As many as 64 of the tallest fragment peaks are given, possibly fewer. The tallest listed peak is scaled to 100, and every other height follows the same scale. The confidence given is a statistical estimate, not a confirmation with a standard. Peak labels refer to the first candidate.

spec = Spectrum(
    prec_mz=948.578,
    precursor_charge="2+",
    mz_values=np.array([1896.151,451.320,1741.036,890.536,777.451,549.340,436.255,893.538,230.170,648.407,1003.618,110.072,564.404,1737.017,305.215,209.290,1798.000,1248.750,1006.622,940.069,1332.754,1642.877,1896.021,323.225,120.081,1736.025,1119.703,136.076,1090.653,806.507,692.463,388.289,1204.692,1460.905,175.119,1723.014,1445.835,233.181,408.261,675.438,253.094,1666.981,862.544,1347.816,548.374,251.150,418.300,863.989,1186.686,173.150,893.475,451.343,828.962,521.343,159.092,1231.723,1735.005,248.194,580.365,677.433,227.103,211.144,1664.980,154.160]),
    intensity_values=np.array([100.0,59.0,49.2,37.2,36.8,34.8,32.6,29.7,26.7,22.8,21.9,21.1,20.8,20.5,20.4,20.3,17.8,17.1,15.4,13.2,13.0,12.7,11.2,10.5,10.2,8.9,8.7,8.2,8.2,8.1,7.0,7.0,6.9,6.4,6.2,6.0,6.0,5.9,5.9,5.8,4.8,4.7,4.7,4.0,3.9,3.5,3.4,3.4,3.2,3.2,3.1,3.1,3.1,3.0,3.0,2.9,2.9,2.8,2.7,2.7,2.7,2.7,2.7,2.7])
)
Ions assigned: 1896.151 parent; 451.320 y1; 890.536 b5; 777.451 b4; 549.340 b2; 436.255 b1; 893.538 y5; 648.407 b3; 1003.618 b6; 564.404 y2; 305.215 whole tag; 1248.750 y8; 1006.622 y6; 940.069 parent-NH3++; 1332.754 b9; 1119.703 y7; 1090.653 b7; 806.507 y4; 692.463 y3; 1204.692 b8; 1460.905 y10; 1445.835 b10; 408.261 a1; 675.438 y3-NH3; 862.544 a5; 1347.816 y9; 1186.686 b8-H2O; 521.343 a2; 1231.723 y8-NH3
Interpretation: (tmtpro)-MLVELLSNQLK(tmtpro)
Match probability: 99%
Other possibilities: -
Molecular formula: C73[13C]14H152N16[15N]4O23S
Theoretical neutral mass: 1895.1411 Da
Share of listed intensity explained: 65%
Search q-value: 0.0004
Taxon: Python bivittatus
Residues the ladder does not order: none

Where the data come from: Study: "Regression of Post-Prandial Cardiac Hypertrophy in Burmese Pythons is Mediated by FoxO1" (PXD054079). Sample organism: Python bivittatus. Recorded for this sample: material: heart ventricle tissue; mixed: pooled feeding timepoints (TMT multiplex). enzyme=trypsin. Spectra were acquired on Q Exactive HF-X. Processing: isotope clusters collapsed and converted to charge 1; other peaks left as measured.